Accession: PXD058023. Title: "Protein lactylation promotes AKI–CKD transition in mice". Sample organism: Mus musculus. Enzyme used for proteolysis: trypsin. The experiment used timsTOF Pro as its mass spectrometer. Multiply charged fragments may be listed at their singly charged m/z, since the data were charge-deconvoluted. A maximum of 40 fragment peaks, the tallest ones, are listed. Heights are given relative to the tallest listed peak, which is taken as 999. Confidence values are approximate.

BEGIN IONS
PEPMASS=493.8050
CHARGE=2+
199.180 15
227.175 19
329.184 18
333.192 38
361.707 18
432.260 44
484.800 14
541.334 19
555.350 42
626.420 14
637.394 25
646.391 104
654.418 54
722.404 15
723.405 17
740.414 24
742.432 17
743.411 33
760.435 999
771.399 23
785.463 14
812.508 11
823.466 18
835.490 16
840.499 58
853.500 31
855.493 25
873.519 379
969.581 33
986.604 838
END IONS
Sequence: LLNK(+86.04)VWK
P(correct): 0.90
Error: -0.6 ppm
Order taken from the database: none
Peak assignments: 199.180 -> a2, 227.175 -> b2, 329.184 -> internal NK(+86.04), 333.192 -> y2, 432.260 -> y3, 484.800 -> parent-H2O++, 541.334 -> internal LNK(+86.04)V, 555.350 -> b4, 626.420 -> a5, 637.394 -> b5-NH3, 646.391 -> y4, 654.418 -> b5, 743.411 -> y5-NH3, 760.435 -> y5, 823.466 -> b6-NH3, 840.499 -> b6, 873.519 -> y6, 986.604 -> parent